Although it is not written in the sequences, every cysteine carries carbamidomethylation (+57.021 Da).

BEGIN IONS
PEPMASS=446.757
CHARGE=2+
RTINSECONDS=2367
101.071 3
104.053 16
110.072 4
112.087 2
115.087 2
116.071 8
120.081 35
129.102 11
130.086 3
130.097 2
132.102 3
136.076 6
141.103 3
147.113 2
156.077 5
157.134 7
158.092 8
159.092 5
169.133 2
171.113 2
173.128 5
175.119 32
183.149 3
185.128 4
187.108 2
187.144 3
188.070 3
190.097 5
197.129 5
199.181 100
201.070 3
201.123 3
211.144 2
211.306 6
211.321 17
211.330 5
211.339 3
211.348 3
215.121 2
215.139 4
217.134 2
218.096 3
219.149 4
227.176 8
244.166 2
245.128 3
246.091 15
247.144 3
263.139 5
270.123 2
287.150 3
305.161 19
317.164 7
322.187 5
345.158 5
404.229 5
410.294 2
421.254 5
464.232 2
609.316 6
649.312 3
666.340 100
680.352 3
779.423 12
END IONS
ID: LIGGMVFR
Certainty: 99%
Mods: none | Elemental formula: C41H69N11O9S | Share of listed intensity explained: 68% | Bond coverage: 6 of 7 | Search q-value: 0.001
Ion assignments:
  104.053 immonium M
  112.087 immonium R-NH3
  120.081 immonium F
  158.092 y1-NH3
  171.113 int. IG
  175.119 y1
  199.181 a2
  219.149 int. VF-CO
  227.176 b2
  246.091 int. GGM
  247.144 int. VF
  305.161 y5^2
  322.187 y2
  345.158 int. GGMV
  404.229 y3-NH3
  421.254 y3
  609.316 y5
  649.312 y6-NH3
  666.340 y6
  779.423 y7

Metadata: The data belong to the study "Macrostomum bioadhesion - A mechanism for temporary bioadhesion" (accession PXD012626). Sample from Macrostomum lignano. Sample details: strain: DV1. Protein cleavage by trypsin. MS instrument: Q Exactive | fragmentation: HCD.